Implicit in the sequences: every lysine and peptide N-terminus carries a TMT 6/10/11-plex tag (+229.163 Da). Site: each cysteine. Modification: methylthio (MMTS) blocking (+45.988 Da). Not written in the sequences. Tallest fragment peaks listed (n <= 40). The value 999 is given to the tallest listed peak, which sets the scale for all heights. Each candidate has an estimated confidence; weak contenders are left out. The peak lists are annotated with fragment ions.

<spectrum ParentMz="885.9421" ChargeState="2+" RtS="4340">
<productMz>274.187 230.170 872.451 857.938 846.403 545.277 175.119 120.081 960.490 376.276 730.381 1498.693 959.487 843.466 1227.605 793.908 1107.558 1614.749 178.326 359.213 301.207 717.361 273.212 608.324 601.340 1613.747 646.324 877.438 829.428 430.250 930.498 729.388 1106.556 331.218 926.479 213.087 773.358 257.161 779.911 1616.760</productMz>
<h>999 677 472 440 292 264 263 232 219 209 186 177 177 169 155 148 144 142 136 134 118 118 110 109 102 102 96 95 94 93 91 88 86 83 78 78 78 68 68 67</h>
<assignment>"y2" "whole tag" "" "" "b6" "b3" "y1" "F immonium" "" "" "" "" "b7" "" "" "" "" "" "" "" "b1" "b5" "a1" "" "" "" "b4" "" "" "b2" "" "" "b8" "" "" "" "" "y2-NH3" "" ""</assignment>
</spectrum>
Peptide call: AQ(+0.98)DTAELFFEDVR, 99%
Modifications: deamidation on Q2 | Elemental formula: C76[13C]4H120N17[15N]O27 | Theoretical neutral mass: 1769.8675 Da | Error: +1.2 ppm | Source protein: Long-chain specific acyl-CoA dehydrogenase, mitochondrial (Acadl, P51174)

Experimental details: The specimen is from Mus musculus. Conditions of this sample: strain: C57BL/6J; material: quadriceps muscle; extract: TiO2 phosphopeptide enrichment (acetyl-lysine flow-through); sex: male; mixed groups: young, aged, aged + Corylin, pooled reference. Digestion of the proteins employed trypsin. The experiment used Orbitrap Fusion Lumos as its mass spectrometer.